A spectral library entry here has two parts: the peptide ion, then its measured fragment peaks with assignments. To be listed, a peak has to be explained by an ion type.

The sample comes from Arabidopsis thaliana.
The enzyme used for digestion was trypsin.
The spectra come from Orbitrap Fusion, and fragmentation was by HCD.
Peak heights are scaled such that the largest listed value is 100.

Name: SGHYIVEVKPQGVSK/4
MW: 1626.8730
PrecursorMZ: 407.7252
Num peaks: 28
102.05 6 immonium E
110.07 37 immonium H
129.10 100 y1-H2O+
130.09 10 y1-NH3+
136.08 36 immonium Y
147.11 11 y1+
187.11 6 y4-NH3++
216.13 6 y2-H2O+
234.14 17 y2+
264.11 16 b3-H2O+
282.12 57 b3+
283.14 9 int(PQG)
308.18 6 y6++
354.21 11 int(KPQ)
358.15 5 int(GHY)
372.23 7 y7++
382.21 14 int(PQGV)
390.24 12 y4+
417.19 22 a4+
445.18 47 b4+
469.24 10 int(PQGVS)
477.27 16 y9-H2O++
486.28 5 y9++
530.28 11 a5+
558.27 24 b5+
597.33 6 y6-H2O+
615.35 69 y6+
743.44 13 y7+
Reliability: 99%

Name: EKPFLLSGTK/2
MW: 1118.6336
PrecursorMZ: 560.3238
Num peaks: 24
84.08 11 immonium K-NH3
86.10 6 immonium L/I
102.06 2 a1+
129.10 97 y1-H2O+
130.09 3 y1-NH3+
147.11 5 y1+
201.13 2 int(LS)
217.14 8 int(PF-CO)
240.14 49 b2-H2O+
245.13 13 int(PF)
305.19 4 y3+
358.22 15 int(PFL)
392.22 14 y4+
431.76 31 y8++
471.30 3 int(PFLL)
487.29 2 y5-H2O+
495.81 5 y9++
505.31 16 y5+
551.33 6 parent-H2O++
615.36 2 b5+
618.39 18 y6+
765.46 19 y7+
844.51 6 y8-H2O+
862.52 100 y8+
Reliability: 99%